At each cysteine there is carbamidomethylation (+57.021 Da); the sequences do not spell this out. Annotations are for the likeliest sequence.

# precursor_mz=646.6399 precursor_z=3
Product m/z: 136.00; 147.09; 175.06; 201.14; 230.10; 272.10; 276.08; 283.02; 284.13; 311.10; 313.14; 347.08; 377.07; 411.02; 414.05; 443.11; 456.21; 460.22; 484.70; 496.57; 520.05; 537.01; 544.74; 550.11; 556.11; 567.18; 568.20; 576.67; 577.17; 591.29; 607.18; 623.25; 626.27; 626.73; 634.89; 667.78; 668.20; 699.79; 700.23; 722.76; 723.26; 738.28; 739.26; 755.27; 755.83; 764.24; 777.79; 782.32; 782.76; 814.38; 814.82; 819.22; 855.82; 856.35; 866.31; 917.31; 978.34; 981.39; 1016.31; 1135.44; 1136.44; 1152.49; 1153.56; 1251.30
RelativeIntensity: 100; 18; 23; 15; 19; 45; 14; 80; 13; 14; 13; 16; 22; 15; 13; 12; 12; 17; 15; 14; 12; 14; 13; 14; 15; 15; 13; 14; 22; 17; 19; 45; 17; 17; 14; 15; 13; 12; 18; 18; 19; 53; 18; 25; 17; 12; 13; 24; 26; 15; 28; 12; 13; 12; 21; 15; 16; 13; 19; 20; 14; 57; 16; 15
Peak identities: 136.00 = imm. Y, 175.06 = y1, 276.08 = y2, 283.02 = a2, 311.10 = b2, 347.08 = y3, 460.22 = y4, 577.17 = y10²⁺, 623.25 = y5, 626.27 = y11²⁺, 700.23 = y12²⁺, 738.28 = y6, 739.26 = y6+i, 814.82 = y14²⁺, 866.31 = y7, 981.39 = y8, 1135.44 = y10-NH3, 1136.44 = y10-NH3+i, 1152.49 = y10, 1153.56 = y10+i
Call: YFTQM[Oxidation]VGNDKDYLATR
Assignment confidence: secure, 99%
Runners-up: none close
Modifications: oxidation on M5; Bonds covered: 12 of 15; Protein: Beta-ketoacyl synthase (Tery_3821, Q10Y09); Precursor neutral mass: 1936.898 Da

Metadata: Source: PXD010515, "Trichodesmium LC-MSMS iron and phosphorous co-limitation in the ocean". Source species: Trichodesmium erythraeum IMS101. Sample conditions: strain: IMS101. Digestion protease: trypsin. Data acquired on Orbitrap Fusion. Fragment m/z values are accurate only to about 0.5.